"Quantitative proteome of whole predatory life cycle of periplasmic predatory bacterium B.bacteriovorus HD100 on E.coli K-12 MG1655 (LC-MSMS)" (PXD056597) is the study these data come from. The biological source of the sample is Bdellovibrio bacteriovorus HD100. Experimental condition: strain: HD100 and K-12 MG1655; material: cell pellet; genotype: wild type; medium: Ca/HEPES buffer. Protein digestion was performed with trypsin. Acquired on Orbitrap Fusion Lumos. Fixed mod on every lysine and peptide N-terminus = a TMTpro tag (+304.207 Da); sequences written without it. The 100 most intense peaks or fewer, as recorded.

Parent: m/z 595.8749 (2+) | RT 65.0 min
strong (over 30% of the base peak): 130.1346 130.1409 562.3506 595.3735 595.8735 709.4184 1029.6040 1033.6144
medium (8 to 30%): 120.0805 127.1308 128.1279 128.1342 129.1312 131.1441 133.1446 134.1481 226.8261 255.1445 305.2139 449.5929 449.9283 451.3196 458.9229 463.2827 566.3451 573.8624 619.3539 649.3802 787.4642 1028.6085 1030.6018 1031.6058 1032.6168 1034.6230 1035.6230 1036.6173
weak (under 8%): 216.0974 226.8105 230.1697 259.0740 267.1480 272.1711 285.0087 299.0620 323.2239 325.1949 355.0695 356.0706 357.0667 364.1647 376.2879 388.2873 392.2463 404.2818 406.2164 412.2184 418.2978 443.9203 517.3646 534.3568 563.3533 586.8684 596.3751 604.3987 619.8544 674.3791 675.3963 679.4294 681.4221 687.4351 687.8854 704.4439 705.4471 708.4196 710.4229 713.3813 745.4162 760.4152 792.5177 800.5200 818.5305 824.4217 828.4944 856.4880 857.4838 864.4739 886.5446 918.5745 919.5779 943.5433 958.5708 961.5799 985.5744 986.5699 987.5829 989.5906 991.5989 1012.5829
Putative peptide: VLSTLTPR
Reliability: 0.90
Chemical formula: C47[13C]7H96N12[15N]2O15; Calculated mass: 1189.7355 Da; Precursor error: -0.2 ppm; Protein match: RNA polymerase sigma factor SigA (rpoD, Q6MR57); Location: 543-550; Neutral mass: 1189.735 Da; Order taken from the database: P7-R8
Fragment ions: y2 272.1711 | y6 674.3791 | y7 787.4642 | b1 404.2818 | b2 517.3646 | b3 604.3987 | b4 705.4471 | b5 818.5305 | b6 919.5779 | y2-NH3 255.1445 | b4-H2O 687.4351 | b5-H2O 800.5200 | a1 376.2879 | p-H2O 2+ 586.8684 | p 2+ 595.8735 | cleaved tag 305.2139 | reporter ion 127.1308 | reporter ion 128.1279 | reporter ion 128.1342 | reporter ion 129.1312 | reporter ion 130.1346 | reporter ion 130.1409 | reporter ion 131.1441 | reporter ion 133.1446 | reporter ion 134.1481 | p 2+ isotope 596.3751
Apparently also in the isolation window: SAVFFSQM(ox)DK (3+), giving y1 451.3196 | b2 463.2827 | b3 562.3506 | y2 566.3451 | b4 709.4184 | y3 713.3813 | b5 856.4880